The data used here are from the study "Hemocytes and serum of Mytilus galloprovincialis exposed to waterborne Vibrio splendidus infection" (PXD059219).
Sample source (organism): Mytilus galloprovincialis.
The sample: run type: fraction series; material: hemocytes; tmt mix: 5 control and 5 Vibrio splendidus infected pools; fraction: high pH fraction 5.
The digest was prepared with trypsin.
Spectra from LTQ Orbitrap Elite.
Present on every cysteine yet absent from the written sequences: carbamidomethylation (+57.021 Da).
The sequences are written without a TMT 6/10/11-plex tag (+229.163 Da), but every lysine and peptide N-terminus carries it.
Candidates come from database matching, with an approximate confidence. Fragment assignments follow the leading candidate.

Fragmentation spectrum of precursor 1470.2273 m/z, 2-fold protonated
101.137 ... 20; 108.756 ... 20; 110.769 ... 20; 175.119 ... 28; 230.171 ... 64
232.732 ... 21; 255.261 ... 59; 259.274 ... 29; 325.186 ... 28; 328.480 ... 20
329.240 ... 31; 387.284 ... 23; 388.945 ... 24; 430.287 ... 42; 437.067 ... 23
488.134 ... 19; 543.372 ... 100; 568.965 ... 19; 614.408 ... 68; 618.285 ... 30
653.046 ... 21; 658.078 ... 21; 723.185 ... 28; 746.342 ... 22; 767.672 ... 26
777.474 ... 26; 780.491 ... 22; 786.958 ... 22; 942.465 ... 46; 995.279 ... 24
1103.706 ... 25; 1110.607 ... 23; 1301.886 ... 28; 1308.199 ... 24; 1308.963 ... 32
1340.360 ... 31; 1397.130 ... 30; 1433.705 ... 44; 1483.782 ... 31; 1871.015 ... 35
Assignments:
175.119  y1 +R
618.285  y6
746.342  y7 +Q
942.465  y9 +PV
1433.705  y14
329.240  b1 +V
430.287  b2 +T
543.372  b3 +L
614.408  b4 +A
777.474  b5 +Y
325.186  PVQ internal
230.171  intact tag
Possible peptides:
#1 VTLAYGENWNEGSFSIPVQAAEGDR: 0.90
Formula: C127[13C]4H196N33[15N]O43 | Calculated mass: 2938.4300 Da | Matched intensity: 42% | Backbone bonds with an ion: 10 of 24 | Observed mass: 2938.440 Da | Order taken from the database: G6-E11, G12-I16, P17-V18, A20-D24